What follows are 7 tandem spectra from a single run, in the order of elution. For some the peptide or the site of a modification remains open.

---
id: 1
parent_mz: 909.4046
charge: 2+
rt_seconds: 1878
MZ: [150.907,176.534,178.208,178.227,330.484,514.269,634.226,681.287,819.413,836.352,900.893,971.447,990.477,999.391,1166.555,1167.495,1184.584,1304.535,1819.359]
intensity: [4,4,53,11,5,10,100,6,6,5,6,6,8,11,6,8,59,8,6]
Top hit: SRDC(+57.02)DPPGNPAHGYFK [90%]
Mass error: -0.3 ppm | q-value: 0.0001 | Neutral mass: 1816.795 Da
Fragment assignments:
| m/z | ion |
|---|---|
| 514.269 | y4 |
| 634.226 | b5 |
| 681.287 | b13 2+ |
| 819.413 | y7 |
| 836.352 | b15 2+ |
| 900.893 | parent-NH3 2+ |
| 990.477 | y9 |
| 999.391 | b9 |
| 1167.495 | b11 |
| 1184.584 | y11 |
| 1304.535 | b12 |

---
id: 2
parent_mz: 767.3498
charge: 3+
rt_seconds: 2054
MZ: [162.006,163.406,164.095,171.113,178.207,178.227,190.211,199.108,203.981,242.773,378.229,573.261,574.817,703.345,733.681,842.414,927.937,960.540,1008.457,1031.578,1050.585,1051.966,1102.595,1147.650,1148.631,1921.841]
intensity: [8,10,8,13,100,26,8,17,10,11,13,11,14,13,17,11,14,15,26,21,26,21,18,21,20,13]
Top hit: TPSC(+57.02)GDNC(+57.02)NFPPKIAHGHYK [60%]; or none of these [40%]
Neutral mass: 2299.028 Da
Fragment assignments:
| m/z | ion |
|---|---|
| 171.113 | a2 |
| 199.108 | b2 |
| 927.937 | y16 2+ |
| 1050.585 | y9 |
| 1147.650 | y10 |

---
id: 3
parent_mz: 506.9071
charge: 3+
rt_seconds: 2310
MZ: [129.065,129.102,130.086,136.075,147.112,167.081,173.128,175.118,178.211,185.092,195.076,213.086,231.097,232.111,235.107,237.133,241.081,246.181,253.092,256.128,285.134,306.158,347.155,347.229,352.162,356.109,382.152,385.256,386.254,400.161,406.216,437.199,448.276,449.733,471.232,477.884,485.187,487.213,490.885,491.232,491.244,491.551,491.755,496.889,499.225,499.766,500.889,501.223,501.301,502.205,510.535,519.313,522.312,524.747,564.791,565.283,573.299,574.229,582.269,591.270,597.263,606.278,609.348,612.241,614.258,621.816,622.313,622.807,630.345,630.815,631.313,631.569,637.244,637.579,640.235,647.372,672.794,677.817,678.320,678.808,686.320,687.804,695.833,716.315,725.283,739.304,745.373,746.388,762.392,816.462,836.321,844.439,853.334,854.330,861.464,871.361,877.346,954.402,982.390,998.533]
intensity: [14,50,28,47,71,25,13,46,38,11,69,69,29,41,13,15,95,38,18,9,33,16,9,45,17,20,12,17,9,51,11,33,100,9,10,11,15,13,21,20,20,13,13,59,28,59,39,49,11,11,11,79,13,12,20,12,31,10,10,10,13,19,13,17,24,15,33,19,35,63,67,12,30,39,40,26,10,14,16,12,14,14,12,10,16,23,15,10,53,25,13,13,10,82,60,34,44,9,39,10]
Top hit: EEDFHVDQATTVK [99%]
Mass error: -0.2 ppm | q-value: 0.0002 | Neutral mass: 1517.699 Da
Fragment assignments:
| m/z | ion |
|---|---|
| 129.102 | y1-H2O |
| 130.086 | y1-NH3 |
| 147.112 | y1 |
| 231.097 | a2 |
| 237.133 | internal HV |
| 241.081 | b2-H2O |
| 246.181 | y2 |
| 285.134 | internal FH |
| 347.229 | y3 |
| 352.162 | internal HVD |
| 356.109 | b3-H2O |
| 400.161 | internal DFH |
| 448.276 | y4 |
| 499.766 | y9 2+ |
| 501.301 | y5-H2O |
| 519.313 | y5 |
| 564.791 | y10-NH3 2+ |
| 573.299 | y10 2+ |
| 630.345 | y6-NH3 |
| 630.815 | y11 2+ |
| 631.313 | y11 2+ isotope |
| 640.235 | b5-H2O |
| 647.372 | y6 |
| 739.304 | b6-H2O |
| 745.373 | y7-NH3 |
| 762.392 | y7 |
| 844.439 | y8-NH3 |
| 854.330 | b7-H2O |
| 861.464 | y8 |
| 982.390 | b8-H2O |
| 998.533 | y9 |

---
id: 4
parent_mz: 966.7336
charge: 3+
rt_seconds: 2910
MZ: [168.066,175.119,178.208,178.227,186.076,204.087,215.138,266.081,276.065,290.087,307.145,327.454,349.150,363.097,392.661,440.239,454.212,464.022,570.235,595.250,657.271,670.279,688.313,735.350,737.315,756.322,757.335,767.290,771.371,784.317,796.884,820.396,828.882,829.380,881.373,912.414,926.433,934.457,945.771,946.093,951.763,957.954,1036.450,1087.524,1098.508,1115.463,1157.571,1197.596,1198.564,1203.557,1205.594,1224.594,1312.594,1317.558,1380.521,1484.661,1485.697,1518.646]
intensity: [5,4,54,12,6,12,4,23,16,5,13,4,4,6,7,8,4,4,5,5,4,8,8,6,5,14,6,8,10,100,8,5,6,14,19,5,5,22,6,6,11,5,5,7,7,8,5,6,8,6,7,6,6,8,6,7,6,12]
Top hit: (-17.03)-QRQC(+57.02)NNPPPQNGGSPC(+57.02)SGPASETLDC(+57.02)S [90%]
Mass error: +0.9 ppm | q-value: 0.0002 | Neutral mass: 2897.179 Da
Fragment assignments:
| m/z | ion |
|---|---|
| 266.081 | y2 |
| 363.097 | y3-H2O |
| 392.661 | b6 2+ |
| 570.235 | internal PC(+57.02)SGPA |
| 595.250 | y5 |
| 670.279 | b5 |
| 756.322 | a6 |
| 767.290 | b6-NH3 |
| 784.317 | b6 |
| 881.373 | b7 |
| 1317.558 | b11 |
| 1380.521 | y13 |
| 1518.646 | b14 |

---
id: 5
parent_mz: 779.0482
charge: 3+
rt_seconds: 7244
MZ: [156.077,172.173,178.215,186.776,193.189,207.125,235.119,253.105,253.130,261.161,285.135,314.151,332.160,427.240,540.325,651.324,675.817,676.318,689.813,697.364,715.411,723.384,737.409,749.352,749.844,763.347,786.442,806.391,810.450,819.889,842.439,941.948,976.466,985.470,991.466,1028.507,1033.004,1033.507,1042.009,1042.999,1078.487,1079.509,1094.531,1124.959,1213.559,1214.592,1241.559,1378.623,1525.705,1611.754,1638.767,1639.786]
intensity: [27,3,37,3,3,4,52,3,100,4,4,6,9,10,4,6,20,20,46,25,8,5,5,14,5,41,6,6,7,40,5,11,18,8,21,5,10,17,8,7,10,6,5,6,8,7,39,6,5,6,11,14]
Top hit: LGSQQDQEEPEVQGLPDPGRR [60%]; or none of these [40%]
Neutral mass: 2334.123 Da
Fragment assignments:
| m/z | ion |
|---|---|
| 697.364 | y6 |
| 810.450 | y7 |
| 1525.705 | b14 |
| 1638.767 | b15 |

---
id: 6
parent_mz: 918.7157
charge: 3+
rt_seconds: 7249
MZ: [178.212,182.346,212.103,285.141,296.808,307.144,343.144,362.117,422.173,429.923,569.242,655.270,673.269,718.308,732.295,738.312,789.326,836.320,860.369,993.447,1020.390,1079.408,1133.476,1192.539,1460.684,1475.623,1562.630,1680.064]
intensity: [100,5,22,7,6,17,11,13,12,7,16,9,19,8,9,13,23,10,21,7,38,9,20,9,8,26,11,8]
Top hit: C(+57.02)SNPDVYGADISPNMLC(+57.02)AGYFDC(+57.02)K [99%]
Mass error: +0.8 ppm | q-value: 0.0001 | Neutral mass: 2753.125 Da
Fragment assignments:
| m/z | ion |
|---|---|
| 212.103 | internal NP |
| 307.144 | y2 |
| 343.144 | internal PNM |
| 362.117 | b3 |
| 422.173 | y3 |
| 569.242 | y4 |
| 673.269 | b6 |
| 732.295 | y5 |
| 738.312 | y12 2+ |
| 789.326 | y6 |
| 836.320 | b7 |
| 860.369 | y7 |
| 1020.390 | y8 |
| 1079.408 | b10 |
| 1133.476 | y9 |
| 1475.623 | y12 |
| 1562.630 | y13 |

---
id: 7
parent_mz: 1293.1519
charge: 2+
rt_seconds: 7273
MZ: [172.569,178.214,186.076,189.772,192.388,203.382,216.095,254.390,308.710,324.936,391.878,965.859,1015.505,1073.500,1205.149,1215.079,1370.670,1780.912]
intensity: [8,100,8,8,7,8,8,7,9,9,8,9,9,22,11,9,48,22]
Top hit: DIVM(+15.99)TQTPLSLPVTPGEPASISC(+57.02)R [60%]; or none of these [40%]
Neutral mass: 2584.289 Da
Fragment assignments:
| m/z | ion |
|---|---|
| 1015.505 | b9 |
| 1073.500 | y10 |
| 1370.670 | y13 |
| 1780.912 | y17 |

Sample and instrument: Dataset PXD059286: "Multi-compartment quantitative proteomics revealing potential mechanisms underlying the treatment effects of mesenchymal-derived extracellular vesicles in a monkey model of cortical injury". Derived from Macaca mulatta. Conditions of this sample: material: depleted plasma; health: cortical injury of primary motor cortex; time: 14 days after injury (before second infusion). Protease used: trypsin. Acquisition: HCD on Orbitrap Fusion Lumos.